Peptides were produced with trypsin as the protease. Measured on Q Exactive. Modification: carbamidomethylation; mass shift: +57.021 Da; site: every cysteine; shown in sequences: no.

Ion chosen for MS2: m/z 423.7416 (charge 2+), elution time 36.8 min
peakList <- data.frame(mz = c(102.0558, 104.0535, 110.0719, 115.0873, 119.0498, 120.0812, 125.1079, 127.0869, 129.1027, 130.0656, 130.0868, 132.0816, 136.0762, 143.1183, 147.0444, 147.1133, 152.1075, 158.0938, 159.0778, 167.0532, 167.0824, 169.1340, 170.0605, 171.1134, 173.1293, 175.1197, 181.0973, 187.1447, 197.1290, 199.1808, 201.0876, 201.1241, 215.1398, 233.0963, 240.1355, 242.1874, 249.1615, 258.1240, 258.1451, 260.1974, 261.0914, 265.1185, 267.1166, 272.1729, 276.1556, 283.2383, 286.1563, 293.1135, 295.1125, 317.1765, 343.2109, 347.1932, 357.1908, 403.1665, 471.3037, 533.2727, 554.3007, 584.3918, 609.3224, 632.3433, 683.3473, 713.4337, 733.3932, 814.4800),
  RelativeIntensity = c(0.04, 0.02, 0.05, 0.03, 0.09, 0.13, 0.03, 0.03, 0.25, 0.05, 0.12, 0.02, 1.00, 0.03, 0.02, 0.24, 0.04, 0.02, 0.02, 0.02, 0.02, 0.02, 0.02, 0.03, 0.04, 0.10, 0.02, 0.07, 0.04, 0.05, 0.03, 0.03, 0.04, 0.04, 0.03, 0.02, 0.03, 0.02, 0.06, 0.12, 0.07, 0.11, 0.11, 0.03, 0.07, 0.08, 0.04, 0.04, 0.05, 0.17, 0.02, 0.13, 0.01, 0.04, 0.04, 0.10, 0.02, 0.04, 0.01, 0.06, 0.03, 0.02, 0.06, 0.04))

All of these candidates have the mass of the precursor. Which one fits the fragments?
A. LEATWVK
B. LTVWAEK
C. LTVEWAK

Option: B; peptide: LTVWAEK. Count of matched b and y ions: 2 for A, 7 for B and 5 for C.

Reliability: high, 99%
Peak assignments:
| m/z | ion |
|---|---|
| 147.11 | y1 |
| 276.16 | y2 |
| 347.19 | y3 |
| 533.27 | y4 |
| 632.34 | y5 |
| 733.39 | y6 |
| 215.14 | b2 |
| 129.10 | y1-H2O |
| 130.09 | y1-NH3 |
| 258.15 | y2-H2O |
| 197.13 | b2-H2O |
| 187.14 | a2 |
| 357.19 | internal-VWA |
| 102.06 | imm E |
Probable second peptide in the scan: LLEPTELKAPR/3 at m/z 422.92, with y1 175.12, y2 272.17, y3 343.21, y4 471.30, y5 584.39, y6 713.43, y7 814.48